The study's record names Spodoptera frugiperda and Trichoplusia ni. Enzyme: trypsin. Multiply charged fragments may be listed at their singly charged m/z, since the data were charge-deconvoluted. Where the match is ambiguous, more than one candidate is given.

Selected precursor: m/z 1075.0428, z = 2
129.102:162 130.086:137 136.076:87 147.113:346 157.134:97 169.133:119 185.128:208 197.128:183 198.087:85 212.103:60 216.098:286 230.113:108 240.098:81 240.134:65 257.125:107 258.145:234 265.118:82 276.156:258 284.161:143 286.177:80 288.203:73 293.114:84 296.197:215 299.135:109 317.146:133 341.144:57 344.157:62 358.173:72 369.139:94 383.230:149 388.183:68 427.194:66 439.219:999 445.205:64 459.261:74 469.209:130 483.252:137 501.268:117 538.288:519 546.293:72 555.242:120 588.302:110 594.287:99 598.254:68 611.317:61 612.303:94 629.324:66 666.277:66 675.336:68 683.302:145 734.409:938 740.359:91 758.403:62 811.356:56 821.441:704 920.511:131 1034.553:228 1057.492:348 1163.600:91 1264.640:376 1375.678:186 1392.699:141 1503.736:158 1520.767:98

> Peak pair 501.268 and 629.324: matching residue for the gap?
It works out to 128.056, which fits glutamine (Q) (residue mass 128.059).

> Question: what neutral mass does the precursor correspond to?
By the relation M = (m/z − 1.00728) × 2, M is 2148.071 Da.

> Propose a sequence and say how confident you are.
LATNTQQQTENVSPVVYEK
Confidence: near certain, 99%

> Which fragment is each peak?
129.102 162 y1-H2O
130.086 137 y1-NH3
136.076 87 Imm-Y
147.113 346 y1
157.134 97 a2
169.133 119 int PV-CO
185.128 208 b2
197.128 183 int PV
198.087 85 int TN-H2O
212.103 60 int TQ-H2O
216.098 286 int TN
230.113 108 int TQ
240.098 81 ?
240.134 65 ?
257.125 107 int QQ
258.145 234 y2-H2O
265.118 82 int YE-CO
276.156 258 y2
284.161 143 int VSP
286.177 80 b3
288.203 73 ?
293.114 84 int YE
296.197 215 int PVV
299.135 109 int TNT-H2O
317.146 133 int TNT
341.144 57 ?
344.157 62 int NTQ
358.173 72 int TQQ
369.139 94 ?
383.230 149 int VSPV
388.183 68 int ATNT
427.194 66 ?
439.219 999 y3
445.205 64 int TNTQ
459.261 74 int PVVY
469.209 130 ?
483.252 137 b5-H2O
501.268 117 b5
538.288 519 y4
546.293 72 ?
555.242 120 ?
588.302 110 int PVVYE
594.287 99 ?
598.254 68 ?
611.317 61 b6-H2O
612.303 94 b6-NH3
629.324 66 b6
666.277 66 ?
675.336 68 ?
683.302 145 ?
734.409 938 y6
740.359 91 b7-NH3
758.403 62 ?
811.356 56 ?
821.441 704 y7
920.511 131 y8
1034.553 228 y9
1057.492 348 ?
1163.600 91 y10
1264.640 376 y11
1375.678 186 y12-NH3
1392.699 141 y12
1503.736 158 y13-NH3
1520.767 98 y13